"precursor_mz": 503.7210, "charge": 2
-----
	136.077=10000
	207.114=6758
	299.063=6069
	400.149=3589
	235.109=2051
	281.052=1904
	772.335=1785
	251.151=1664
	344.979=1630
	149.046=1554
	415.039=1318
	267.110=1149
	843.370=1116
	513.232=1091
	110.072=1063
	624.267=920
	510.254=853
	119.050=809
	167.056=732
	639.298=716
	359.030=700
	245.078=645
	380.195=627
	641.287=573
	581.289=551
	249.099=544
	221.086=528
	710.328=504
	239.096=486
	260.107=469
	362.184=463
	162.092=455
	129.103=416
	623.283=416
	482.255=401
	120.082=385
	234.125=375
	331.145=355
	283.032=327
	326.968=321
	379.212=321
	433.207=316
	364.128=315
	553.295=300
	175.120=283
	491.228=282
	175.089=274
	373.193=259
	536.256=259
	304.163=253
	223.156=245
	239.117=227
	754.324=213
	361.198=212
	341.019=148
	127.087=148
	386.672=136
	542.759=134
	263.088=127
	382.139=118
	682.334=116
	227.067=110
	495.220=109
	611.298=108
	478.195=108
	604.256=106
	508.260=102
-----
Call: YAMQLHED (99%)
Modifications: none
Theoretical neutral mass: 1005.4226 Da
Mass error: +4.8 ppm
Source protein: Nonsense-mediated mRNA decay factor SMG8 (SMG8, Q8ND04)
Protein positions: 547-554
Species: Homo sapiens
Neutral mass: 1005.427 Da
Residues the ladder does not order: E7-D8
Ions assigned: 110.072 is imm(H); 136.077 is imm(Y); 207.114 is a2; 223.156 is LH-CO internal; 235.109 is b2; 239.117 is HE-CO internal; 245.078 is y2-H2O; 249.099 is HE-H2O internal; 251.151 is LH internal; 260.107 is MQ internal; 263.088 is y2; 267.110 is HE internal; 331.145 is AMQ internal; 362.184 is LHE-H2O internal; 373.193 is MQL internal; 379.212 is QLH internal; 380.195 is LHE internal; 382.139 is y3-H2O; 386.672 is y6++; 400.149 is y3; 495.220 is y4-H2O; 510.254 is MQLH internal; 513.232 is y4; 623.283 is y5-H2O; 624.267 is y5-NH3; 641.287 is y5; 754.324 is y6-H2O; 772.335 is y6; 843.370 is y7

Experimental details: Sample origin: Homo sapiens. Tandem mass spectra were obtained by HCD.